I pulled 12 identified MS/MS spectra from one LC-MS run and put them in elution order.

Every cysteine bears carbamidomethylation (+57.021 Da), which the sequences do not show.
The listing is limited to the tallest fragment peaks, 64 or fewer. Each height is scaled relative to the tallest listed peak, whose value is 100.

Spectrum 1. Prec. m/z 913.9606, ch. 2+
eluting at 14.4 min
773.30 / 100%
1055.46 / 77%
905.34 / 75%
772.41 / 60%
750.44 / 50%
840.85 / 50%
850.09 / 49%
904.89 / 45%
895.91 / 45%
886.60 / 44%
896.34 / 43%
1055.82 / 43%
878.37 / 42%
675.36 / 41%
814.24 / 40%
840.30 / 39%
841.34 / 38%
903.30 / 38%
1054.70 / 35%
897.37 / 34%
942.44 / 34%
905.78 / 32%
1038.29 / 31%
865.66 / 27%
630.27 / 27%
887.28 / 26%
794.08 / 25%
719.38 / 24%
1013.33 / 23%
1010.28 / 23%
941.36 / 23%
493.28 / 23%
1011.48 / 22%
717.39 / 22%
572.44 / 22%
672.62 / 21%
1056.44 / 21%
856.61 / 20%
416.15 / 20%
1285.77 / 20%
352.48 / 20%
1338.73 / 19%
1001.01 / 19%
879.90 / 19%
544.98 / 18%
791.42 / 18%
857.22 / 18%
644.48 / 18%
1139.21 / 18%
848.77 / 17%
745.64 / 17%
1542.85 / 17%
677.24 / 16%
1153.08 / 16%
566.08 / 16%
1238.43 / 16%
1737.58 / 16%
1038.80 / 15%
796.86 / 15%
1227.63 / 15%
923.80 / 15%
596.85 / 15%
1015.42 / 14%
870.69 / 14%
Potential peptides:
- KTLEAGGDGPKPADNTQK	strong, 90%
Cleavages seen: 4 of 17
Marked peaks: a6 (572.44), b8 (772.41), y7 (773.30), b17^2 or y17-18^2 (840.85), y17^2 (850.09), prec-18^2 (905.34), b11 (1054.70), y10 (1055.46), y12 (1227.63), y14-17 (1338.73)

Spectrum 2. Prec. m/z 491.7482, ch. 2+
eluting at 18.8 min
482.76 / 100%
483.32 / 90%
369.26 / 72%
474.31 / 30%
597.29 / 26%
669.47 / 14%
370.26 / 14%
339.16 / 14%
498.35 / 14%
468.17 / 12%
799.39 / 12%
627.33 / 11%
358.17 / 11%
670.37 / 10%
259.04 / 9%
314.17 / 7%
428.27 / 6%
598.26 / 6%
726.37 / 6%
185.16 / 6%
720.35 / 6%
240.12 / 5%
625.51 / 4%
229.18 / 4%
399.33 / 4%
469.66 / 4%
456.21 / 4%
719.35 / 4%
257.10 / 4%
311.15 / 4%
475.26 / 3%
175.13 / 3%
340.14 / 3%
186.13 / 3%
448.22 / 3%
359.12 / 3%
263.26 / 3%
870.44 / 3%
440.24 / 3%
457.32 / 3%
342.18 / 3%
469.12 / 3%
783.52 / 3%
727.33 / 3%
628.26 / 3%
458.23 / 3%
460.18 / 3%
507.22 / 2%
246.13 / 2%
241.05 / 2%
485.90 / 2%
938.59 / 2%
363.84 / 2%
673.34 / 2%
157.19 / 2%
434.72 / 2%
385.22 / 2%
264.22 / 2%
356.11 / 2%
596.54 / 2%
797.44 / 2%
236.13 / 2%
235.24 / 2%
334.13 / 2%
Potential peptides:
- QQVEEPPR	very strong, 98%
Cleavages seen: 5 of 7
Marked peaks: y1-18 (157.19), y1 (175.13), a2 (229.18), b2-17 (240.12), b2 (257.10), b3-17 (339.16), y3 (369.26), y3 13C (370.26), b4-17 (468.17), b4-17 13C (469.12), prec-18^2 (482.76), y4 (498.35), b5-17 (597.29), b5-17 13C (598.26), y5 (627.33), y5 13C (628.26), y6 (726.37), y6 13C (727.33)

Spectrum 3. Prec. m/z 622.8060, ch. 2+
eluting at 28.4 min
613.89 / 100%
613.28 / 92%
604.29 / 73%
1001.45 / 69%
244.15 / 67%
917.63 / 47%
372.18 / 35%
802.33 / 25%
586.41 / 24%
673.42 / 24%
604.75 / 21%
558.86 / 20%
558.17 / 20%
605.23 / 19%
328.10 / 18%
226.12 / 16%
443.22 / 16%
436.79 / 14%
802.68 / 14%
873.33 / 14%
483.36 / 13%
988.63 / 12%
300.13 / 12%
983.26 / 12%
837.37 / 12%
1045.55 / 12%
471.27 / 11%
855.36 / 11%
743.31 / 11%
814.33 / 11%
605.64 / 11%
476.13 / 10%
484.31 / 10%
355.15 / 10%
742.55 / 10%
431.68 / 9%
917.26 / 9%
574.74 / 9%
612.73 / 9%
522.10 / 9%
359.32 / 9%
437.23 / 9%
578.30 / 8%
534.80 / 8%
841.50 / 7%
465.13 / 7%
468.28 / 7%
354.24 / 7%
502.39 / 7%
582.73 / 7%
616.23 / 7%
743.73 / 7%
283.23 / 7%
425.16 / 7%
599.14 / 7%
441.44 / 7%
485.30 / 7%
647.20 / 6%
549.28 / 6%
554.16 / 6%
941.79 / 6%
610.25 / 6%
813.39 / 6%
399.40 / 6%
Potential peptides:
- AGAGADESTLQPK	very strong, 99%
Cleavages seen: 9 of 12
Marked peaks: y2-18 (226.12), y2 (244.15), a5 (300.13), b5 (328.10), y3-18 (354.24), y3-17 (355.15), y3 (372.18), b6-18 (425.16), b6 (443.22), y4-17 (468.28), b7-18 (554.16), y11^2 (558.86), y5 (586.41), prec-18^2 (613.89), y6 (673.42), y7 (802.33), b10-18 (855.36), b10 (873.33), y8 (917.63), y9 (988.63), b11 (1001.45), y10 (1045.55)

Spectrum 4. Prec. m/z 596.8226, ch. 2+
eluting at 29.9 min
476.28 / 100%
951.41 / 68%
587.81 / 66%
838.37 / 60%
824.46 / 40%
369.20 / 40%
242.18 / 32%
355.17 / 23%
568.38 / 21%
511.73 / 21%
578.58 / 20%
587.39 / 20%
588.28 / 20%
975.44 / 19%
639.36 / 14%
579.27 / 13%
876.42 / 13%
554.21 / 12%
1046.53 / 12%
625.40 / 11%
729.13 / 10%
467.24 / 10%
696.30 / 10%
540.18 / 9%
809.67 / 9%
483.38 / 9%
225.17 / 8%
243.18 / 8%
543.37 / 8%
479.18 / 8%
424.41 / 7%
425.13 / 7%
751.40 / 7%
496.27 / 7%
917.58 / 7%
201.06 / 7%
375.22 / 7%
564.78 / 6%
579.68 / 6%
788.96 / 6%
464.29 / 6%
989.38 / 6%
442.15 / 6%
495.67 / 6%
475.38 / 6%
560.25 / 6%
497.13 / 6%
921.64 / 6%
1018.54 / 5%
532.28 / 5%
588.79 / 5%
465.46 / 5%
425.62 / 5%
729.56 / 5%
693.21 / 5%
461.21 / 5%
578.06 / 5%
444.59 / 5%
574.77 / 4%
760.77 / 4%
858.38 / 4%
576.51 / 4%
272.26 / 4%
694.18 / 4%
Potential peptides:
- VAAPGSAAAQPPR	very strong, 99%
Cleavages seen: 9 of 12
Marked peaks: b3 (242.18), y2 (272.26), y3 (369.20), y10-18^2 (467.24), y10^2 (476.28), b6 (483.38), y11^2 (511.73), b7 (554.21), y5 (568.38), prec-18^2 (587.81), b8 (625.40), y6 (639.36), b9 (696.30), b10 (824.46), b11 (921.64), y10 (951.41), b12 (1018.54)

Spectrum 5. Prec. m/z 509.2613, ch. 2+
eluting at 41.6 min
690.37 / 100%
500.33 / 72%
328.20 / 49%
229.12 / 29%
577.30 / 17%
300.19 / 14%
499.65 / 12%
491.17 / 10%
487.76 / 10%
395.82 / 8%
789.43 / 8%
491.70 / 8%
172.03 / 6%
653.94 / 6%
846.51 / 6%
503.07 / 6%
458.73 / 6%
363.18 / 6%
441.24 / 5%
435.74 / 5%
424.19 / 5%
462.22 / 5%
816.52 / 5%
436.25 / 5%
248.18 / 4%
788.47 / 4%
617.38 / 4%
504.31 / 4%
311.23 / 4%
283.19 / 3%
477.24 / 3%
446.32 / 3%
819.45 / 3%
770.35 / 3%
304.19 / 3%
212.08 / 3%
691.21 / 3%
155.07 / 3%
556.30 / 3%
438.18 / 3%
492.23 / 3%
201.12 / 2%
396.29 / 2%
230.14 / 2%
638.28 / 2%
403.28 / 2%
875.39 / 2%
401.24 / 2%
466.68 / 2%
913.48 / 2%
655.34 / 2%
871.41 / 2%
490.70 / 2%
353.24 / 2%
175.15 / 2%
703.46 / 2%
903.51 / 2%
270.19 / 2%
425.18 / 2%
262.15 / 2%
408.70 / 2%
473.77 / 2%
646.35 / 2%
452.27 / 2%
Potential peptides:
- NGGVLDVDTK	very strong, 99%
Cleavages seen: 8 of 9
Marked peaks: b2-17 (155.07), b2 (172.03), a3 (201.12), b3-17 (212.08), b3 (229.12), y2 (248.18), a4 (300.19), b4-17 (311.23), b4 (328.20), y3 (363.18), b5-17 (424.19), b5-17 13C (425.18), b5 (441.24), y4 (462.22), prec-18^2 (500.33), b6 (556.30), y5 (577.30), b7-17 (638.28), b7 (655.34), y6 (690.37), y6 13C (691.21), b8 (770.35), y7 (789.43), y8 (846.51), b9 (871.41)

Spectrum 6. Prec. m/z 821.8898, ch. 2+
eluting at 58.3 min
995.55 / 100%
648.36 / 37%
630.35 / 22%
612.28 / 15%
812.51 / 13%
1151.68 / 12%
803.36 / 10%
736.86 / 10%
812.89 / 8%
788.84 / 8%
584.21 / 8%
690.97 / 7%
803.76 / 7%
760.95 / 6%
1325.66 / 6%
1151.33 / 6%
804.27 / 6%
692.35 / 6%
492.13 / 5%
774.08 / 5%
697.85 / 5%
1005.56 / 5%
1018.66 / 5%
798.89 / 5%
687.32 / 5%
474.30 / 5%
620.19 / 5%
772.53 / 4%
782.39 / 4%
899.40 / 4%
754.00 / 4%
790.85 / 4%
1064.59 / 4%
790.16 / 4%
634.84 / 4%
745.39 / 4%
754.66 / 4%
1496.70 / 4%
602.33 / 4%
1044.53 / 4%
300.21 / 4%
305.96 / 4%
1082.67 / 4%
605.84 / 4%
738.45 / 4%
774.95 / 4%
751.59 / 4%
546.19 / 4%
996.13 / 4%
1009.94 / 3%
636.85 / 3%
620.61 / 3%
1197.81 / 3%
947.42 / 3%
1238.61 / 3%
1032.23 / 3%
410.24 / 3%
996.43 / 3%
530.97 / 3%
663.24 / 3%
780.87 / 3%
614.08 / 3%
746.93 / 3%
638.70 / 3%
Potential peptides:
- VAM[Oxidation]SSGVPVM[Oxidation]DNYIK	very strong, 99%
Cleavages seen: 8 of 14
Marked peaks: b3-18 (300.21), b5-18 (474.30), b5 (492.13), b7-18 (630.35), b7 (648.36), y13^2 (736.86), b8 (745.39), y14^2 (772.53), y6-17 (782.39), prec-18^2 (812.51), y8 (995.55), y10 (1151.68), y11 (1238.61), y12 (1325.66), b14 (1496.70)

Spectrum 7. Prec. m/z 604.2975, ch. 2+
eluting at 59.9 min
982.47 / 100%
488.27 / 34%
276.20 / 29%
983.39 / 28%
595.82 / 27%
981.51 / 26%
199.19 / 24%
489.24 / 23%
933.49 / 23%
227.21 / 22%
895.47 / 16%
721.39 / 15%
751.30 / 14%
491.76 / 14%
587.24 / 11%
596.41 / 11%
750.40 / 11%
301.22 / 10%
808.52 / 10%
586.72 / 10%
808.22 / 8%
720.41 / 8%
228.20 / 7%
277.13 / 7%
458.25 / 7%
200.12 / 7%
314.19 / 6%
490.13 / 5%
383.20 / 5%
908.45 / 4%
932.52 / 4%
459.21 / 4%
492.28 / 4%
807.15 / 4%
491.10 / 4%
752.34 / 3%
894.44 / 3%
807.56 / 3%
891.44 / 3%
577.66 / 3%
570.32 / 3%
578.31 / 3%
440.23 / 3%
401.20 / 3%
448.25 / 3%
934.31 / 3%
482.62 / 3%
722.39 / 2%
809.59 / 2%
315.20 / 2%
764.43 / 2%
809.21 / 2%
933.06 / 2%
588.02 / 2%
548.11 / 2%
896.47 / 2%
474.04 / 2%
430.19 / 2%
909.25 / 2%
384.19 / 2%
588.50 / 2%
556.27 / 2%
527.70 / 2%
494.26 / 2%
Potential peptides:
- LISSGFDPDTR	very strong, 99%
Cleavages seen: 6 of 10
Marked peaks: a2 (199.19), b2 (227.21), y2 (276.20), b3 (314.19), b4-18 (383.20), b4 (401.20), b5-18 (440.23), b5 (458.25), y4 (488.27), b7 (720.41), y6 (750.40), y8 (894.44), b9 (932.52), y9 (981.51)

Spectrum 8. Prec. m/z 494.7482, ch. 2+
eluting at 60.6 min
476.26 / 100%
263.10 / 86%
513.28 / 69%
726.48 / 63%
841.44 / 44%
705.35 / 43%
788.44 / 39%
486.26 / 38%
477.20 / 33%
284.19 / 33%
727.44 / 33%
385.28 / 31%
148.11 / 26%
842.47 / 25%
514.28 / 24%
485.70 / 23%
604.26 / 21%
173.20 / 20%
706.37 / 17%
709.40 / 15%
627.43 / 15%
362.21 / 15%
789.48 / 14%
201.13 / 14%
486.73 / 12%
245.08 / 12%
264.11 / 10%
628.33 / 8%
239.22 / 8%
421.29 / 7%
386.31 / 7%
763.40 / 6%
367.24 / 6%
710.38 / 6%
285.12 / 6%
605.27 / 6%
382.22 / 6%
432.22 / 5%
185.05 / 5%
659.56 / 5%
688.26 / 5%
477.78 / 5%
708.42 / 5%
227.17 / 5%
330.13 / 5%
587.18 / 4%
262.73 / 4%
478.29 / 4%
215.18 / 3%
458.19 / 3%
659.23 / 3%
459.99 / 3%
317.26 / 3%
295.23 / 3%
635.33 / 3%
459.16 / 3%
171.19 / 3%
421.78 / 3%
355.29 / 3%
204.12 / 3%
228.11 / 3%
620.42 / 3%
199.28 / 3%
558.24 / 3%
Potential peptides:
- GLITQNVDE	very strong, 99%
Cleavages seen: 7 of 8
Marked peaks: y1 (148.11), b2 (171.19), y2-18 (245.08), y2 (263.10), b3 (284.19), y3 (362.21), b4-18 (367.24), b4 (385.28), b4 13C (386.31), y4-18 (458.19), y4 (476.26), y4 13C (477.20), prec-18^2 (485.70), b5 (513.28), b5 13C (514.28), y5 (604.26), y5 13C (605.27), b6 (627.43), b6 13C (628.33), y6 (705.35), y6 13C (706.37), b7-18 (708.42), b7-17 (709.40), b7-17 13C (710.38), b7 (726.48), b7 13C (727.44), b8 (841.44), b8 13C (842.47)

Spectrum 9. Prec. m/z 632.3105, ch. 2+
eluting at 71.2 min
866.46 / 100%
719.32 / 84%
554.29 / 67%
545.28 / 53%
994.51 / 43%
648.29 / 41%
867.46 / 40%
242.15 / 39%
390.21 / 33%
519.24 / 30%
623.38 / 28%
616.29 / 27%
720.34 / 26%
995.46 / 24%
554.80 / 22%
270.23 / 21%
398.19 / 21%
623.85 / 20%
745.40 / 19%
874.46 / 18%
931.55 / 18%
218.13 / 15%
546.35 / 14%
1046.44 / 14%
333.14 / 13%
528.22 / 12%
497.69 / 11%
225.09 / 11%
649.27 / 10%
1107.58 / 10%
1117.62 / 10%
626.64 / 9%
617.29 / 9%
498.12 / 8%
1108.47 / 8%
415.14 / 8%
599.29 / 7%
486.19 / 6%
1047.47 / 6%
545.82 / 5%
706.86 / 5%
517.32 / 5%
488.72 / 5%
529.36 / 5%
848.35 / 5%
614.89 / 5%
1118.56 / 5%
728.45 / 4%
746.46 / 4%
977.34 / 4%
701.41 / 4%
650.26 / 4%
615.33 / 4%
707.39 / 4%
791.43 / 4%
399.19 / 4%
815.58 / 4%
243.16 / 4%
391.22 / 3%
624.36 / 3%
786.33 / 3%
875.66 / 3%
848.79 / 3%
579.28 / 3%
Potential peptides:
- GVLQFAEEGDAK	very strong, 99%
Cleavages seen: 10 of 11
Marked peaks: y2 (218.13), a3 (242.15), b3 (270.23), y3 (333.14), y4 (390.21), y4 13C (391.22), b4 (398.19), b4 13C (399.19), y9^2 (497.69), a5 (517.32), y5 (519.24), b5-17 (528.22), b5-17 13C (529.36), b5 (545.28), y10^2 (554.29), b6-17 (599.29), b6 (616.29), b6 13C (617.29), prec-18^2 (623.38), y6 (648.29), y6 13C (649.27), y7-18 (701.41), y7 (719.32), y7 13C (720.34), b7-17 (728.45), b7 (745.40), b7 13C (746.46), y8-18 (848.35), y8 (866.46), y8 13C (867.46), b8 (874.46), b8 13C (875.66), b9 (931.55), y9-17 (977.34), y9 (994.51), y9 13C (995.46), b10 (1046.44), b10 13C (1047.47), y10 (1107.58), y10 13C (1108.47), b11 (1117.62), b11 13C (1118.56)

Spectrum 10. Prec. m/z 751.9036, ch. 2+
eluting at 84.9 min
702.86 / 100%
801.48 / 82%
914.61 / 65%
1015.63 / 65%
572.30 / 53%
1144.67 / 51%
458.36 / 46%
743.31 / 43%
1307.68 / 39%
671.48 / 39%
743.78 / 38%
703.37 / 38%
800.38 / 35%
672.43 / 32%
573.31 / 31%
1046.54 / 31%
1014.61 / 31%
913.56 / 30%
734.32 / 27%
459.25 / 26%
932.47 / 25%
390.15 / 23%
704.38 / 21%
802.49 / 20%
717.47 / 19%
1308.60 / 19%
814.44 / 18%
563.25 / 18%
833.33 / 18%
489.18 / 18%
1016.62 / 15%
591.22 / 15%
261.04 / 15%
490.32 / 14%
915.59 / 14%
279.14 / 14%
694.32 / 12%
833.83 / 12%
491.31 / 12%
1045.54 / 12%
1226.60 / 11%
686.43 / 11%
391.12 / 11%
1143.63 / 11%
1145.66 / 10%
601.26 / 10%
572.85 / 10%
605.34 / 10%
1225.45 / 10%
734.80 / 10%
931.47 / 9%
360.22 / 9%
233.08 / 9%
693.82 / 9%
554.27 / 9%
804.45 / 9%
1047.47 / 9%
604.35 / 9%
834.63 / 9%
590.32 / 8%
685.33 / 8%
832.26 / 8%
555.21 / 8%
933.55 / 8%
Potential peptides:
- VPYETLEVNPLTK	very strong, 99%
Cleavages seen: 8 of 12
Marked peaks: b3 (360.22), y4 (458.36), b4 (489.18), b5 (590.32), y6 (671.48), b6-18 (685.33), y12^2 (702.86), b6 (703.37), b6 13C (704.38), prec-18^2 (743.31), y7 (800.38), a7 (804.45), b7-18 (814.44), y8 (913.56), b8 (931.47), y9 (1014.61), b9 (1045.54), y10 (1143.63)

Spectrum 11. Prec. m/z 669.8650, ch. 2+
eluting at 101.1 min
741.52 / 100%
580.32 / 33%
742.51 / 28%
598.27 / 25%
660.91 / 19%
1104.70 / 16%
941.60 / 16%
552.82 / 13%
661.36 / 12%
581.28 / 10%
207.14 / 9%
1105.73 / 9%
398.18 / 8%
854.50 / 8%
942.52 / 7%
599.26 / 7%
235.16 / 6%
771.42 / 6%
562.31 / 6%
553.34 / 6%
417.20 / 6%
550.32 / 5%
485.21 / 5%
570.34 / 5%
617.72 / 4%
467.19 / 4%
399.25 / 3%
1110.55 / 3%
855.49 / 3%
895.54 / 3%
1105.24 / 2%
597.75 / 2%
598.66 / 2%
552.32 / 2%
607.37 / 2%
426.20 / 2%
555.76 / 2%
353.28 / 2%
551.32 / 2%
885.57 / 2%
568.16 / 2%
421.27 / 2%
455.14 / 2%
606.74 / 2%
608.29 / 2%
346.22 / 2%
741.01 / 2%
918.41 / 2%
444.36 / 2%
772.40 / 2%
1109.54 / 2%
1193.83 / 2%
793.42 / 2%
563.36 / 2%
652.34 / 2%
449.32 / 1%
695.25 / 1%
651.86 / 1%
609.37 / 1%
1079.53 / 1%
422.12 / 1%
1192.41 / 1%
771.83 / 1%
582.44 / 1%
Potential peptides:
- SFYSLPAEALIK	very strong, 99%
Cleavages seen: 6 of 11
Marked peaks: a2 (207.14), b2 (235.16), b3 (398.18), y4 (444.36), b4-18 (467.19), b4 (485.21), y10^2 (552.82), a5 (570.34), b5-18 (580.32), b5-18 13C (581.28), b5 (598.27), prec-18^2 (660.91), y7 (741.52), y7 13C (742.51), y8 (854.50), y8 13C (855.49), b8 (895.54), y9 (941.60), y9 13C (942.52), b10 (1079.53), y10 (1104.70)

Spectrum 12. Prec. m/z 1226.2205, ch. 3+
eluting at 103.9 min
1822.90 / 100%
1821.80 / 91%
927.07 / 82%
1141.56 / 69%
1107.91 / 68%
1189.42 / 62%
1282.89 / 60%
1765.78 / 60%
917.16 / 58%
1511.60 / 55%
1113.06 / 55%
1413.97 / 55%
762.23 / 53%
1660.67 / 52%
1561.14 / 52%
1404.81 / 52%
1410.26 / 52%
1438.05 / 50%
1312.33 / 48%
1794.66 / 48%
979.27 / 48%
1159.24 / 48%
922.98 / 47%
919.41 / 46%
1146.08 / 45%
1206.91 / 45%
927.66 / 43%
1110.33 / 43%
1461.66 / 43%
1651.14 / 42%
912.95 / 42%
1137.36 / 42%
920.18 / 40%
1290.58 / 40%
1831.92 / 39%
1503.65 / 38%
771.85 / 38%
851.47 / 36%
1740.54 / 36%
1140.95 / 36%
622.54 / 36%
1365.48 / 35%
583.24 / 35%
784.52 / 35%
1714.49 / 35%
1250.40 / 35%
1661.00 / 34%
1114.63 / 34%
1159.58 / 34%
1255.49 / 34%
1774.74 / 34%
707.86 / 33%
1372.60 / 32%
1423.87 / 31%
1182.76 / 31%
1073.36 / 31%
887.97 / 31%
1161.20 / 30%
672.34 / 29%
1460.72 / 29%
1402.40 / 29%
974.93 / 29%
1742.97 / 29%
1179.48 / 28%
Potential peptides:
- NSPGSLVFPLSKPQSEYANEEEMYQGAGCDLMK	strong, 90%
Cleavages seen: 12 of 32
Marked peaks: y8 (851.47), y24^3 (927.07), y9 (979.27), y19^2 (1113.06), y12 (1402.40), b25^2 (1413.97), y25^2 (1438.05), y26^2 (1511.60), y27^2 (1561.14), y14 (1660.67), b32^2 (1765.78), y15 (1774.74), b17 (1831.92)

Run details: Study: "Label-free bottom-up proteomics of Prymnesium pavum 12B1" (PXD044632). Sample organism: Prymnesium parvum. Conditions of this sample: strain: 12B1; material: lyophilized cell pellet; extract: tryptic peptides (urea/SDS lysate). Proteins were cut into peptides with trypsin. MS/MS on Orbitrap Fusion, fragmentation by CID. Fragment masses are of low resolution, good to about 0.5 m/z.